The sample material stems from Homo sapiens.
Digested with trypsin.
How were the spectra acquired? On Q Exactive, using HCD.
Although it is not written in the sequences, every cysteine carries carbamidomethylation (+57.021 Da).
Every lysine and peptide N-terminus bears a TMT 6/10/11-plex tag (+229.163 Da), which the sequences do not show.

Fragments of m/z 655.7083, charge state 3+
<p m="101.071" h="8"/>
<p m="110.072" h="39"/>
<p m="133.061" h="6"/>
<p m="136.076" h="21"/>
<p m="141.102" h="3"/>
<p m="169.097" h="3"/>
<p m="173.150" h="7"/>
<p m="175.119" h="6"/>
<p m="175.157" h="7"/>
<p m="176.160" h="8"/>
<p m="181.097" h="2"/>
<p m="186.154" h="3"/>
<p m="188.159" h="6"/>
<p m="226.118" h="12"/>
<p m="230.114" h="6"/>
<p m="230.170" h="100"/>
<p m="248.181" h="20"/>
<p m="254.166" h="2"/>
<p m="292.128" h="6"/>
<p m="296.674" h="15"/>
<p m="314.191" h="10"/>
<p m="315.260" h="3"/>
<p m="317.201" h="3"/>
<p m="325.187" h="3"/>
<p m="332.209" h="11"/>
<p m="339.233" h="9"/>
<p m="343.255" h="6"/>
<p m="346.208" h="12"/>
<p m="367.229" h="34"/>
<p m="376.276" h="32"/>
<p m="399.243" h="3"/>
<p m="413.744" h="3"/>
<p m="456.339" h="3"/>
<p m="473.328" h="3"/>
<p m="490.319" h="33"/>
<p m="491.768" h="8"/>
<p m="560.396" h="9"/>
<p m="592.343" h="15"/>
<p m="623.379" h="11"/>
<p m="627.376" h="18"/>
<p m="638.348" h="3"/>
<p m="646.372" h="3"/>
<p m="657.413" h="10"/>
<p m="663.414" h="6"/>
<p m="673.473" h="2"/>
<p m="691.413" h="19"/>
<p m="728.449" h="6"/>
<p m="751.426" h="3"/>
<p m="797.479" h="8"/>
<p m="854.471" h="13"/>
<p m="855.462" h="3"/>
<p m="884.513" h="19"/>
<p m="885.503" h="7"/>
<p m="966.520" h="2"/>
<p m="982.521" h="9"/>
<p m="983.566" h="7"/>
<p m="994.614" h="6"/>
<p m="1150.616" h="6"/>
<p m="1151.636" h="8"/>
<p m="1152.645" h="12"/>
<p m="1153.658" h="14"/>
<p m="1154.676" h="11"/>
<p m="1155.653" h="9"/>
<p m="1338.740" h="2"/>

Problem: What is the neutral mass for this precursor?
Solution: 1964.103 Da, where the mass equals 3 times (m/z − 1.00728).

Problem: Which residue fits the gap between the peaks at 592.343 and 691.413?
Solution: The residue mass of valine (V) is 99.068, which matches the gap of 99.070.

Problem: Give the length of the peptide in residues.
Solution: Residue count: 14.

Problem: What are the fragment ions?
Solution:
  376.276 y(1)+
  490.319 y(2)+
  627.376 y(3)+
  314.191 y(3)++
  797.479 y(5)+
  399.243 y(5)++
  884.513 y(6)+
  983.566 y(7)+
  751.426 y(12)++
  367.229 b(1)+
  592.343 b(4)+
  296.674 b(4)++
  691.413 b(5)+
  346.208 b(5)++
  854.471 b(6)+
  982.521 b(7)+
  491.768 b(7)++
  1338.740 b(11)+
  1150.616 b(9)-H2O+
  339.233 a(1)+
  663.414 a(5)+
  141.102 internal PA-CO
  169.097 internal PA
  226.118 internal PAG
  292.128 internal YQ
  325.187 internal PAGV
  101.071 imm(Q)
  110.072 imm(H)
  136.076 imm(Y)
  230.170 tag ion

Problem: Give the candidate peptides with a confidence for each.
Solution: HPAGVYQVSGLHNK
Certainty: near certain, 99%
Other candidates: none

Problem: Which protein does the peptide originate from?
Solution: Tensin-1 (TNS1, Q9HBL0), residues 1353 to 1366.